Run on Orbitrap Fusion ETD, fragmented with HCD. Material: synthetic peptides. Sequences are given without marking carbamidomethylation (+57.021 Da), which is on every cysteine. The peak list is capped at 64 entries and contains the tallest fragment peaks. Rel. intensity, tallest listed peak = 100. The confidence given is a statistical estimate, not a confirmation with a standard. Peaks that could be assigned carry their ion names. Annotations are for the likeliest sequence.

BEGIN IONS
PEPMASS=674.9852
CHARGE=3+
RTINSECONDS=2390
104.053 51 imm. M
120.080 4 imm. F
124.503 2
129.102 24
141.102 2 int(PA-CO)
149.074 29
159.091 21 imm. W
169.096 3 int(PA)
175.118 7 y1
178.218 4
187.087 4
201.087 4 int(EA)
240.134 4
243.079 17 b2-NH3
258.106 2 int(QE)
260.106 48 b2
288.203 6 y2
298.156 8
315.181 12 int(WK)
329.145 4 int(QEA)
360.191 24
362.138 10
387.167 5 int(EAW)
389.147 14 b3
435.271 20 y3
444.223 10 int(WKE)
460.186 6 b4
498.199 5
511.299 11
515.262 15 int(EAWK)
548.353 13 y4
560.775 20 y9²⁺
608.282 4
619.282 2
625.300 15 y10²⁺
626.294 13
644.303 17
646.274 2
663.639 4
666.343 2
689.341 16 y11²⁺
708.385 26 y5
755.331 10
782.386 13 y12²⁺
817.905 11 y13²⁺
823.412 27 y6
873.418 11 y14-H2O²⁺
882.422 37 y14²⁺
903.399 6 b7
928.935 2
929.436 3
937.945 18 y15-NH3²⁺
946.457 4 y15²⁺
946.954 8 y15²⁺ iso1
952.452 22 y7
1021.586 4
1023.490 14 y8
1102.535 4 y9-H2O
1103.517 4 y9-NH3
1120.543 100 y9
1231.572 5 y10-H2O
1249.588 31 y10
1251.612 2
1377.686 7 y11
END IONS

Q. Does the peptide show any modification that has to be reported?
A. None to report.

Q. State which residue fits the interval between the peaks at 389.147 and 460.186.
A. A gap of 71.039 fits alanine (A), residue mass 71.037.

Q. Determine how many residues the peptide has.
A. Number of residues: 16.

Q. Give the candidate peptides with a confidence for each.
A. {"MQEAWKEPAEDCLFLR": "99%"}

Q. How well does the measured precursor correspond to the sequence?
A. Since the calculated m/z is 674.9852, the error works out to -0.1 ppm.